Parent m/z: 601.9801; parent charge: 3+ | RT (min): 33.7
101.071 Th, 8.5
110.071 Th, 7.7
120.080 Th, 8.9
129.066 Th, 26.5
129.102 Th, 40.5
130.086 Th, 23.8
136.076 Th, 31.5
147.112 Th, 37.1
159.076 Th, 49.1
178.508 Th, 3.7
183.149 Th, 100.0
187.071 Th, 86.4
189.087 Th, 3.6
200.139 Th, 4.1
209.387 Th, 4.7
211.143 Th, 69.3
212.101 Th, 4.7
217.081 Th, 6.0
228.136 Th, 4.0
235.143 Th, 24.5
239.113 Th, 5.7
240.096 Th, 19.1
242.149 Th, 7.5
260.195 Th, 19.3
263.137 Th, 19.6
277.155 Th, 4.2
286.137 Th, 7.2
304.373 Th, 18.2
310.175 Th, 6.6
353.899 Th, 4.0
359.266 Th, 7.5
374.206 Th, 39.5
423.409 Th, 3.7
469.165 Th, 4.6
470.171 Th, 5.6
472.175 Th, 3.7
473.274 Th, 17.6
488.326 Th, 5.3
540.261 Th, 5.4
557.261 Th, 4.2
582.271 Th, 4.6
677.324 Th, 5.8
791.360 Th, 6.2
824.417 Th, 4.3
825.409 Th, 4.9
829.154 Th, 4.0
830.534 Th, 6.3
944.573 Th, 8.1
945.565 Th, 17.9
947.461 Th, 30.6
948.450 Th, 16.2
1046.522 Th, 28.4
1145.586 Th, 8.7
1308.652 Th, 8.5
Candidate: DAVPIYVVGVNHTEYK [very strong]
Intensity explained: 49%; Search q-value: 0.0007; Residues whose order the peaks leave open: D1-A2, P4-I5, G9-V10, T13-E14
Fragment annotation: imm. H at 110.07; y(1)-H2O at 129.10; y(1)-NH3 at 130.09; imm. Y at 136.08; y(1) at 147.11; a(2) at 159.08; b(2) at 187.07; b(3) at 286.14; y(2) at 310.18; int. PIY at 374.21; int. VPIY at 473.27; y(4) at 540.26; y(5) at 677.32; y(6) at 791.36; y(8) at 947.46; y(9) at 1046.52; y(10) at 1145.59; y(11) at 1308.65

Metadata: Sample species: Prorocentrum donghaiense. Digestion was done with trypsin. Acquired on Q Exactive HF with HCD.